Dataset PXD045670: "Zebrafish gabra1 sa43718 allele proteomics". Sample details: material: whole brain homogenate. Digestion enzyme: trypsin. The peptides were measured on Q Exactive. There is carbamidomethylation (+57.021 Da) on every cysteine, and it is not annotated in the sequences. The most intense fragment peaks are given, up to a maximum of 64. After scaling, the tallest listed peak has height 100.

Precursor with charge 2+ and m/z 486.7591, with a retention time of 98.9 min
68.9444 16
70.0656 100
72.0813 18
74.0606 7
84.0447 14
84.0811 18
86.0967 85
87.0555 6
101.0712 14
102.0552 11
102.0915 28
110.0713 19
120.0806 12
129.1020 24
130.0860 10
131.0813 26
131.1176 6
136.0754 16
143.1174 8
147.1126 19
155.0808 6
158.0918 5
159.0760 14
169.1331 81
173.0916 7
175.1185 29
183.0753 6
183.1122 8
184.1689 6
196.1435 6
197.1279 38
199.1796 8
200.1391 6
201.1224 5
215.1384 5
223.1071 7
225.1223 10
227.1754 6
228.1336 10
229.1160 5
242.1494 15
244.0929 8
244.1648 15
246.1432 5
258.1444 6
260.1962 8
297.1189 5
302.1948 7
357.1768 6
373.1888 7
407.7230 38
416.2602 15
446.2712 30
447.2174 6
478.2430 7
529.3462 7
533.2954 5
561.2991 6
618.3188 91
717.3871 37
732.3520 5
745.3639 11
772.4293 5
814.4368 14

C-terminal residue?
Arginine (R)

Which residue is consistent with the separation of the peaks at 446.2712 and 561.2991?
The gap comes to 115.0279. The residue that fits is aspartate (D), residue mass 115.0269.

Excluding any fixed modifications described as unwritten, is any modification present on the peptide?
Nope.

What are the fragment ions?
y(1) 175.1185
y(4) 446.2712
y(5) 561.2991
y(6) 618.3188
y(7) 717.3871
y(8) 814.4368
y(8)^2 407.7230
b(2) 159.0760
y(1)-17 158.0918
a(2) 131.0813
a(3) 228.1336
precursor-17^2 478.2430
internal-PV-28 169.1331
internal-LS-18 183.1122
internal-PV 197.1279
internal-LS 201.1224
internal-DL 229.1160
immonium P 70.0656
immonium V 72.0813
immonium L/I 86.0967

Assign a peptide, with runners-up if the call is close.
SAPVGDLSAR, very strong, 99%

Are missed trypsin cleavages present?
None present.

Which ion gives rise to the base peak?
mz=70.0656; ion=immonium P; description=the immonium ion of proline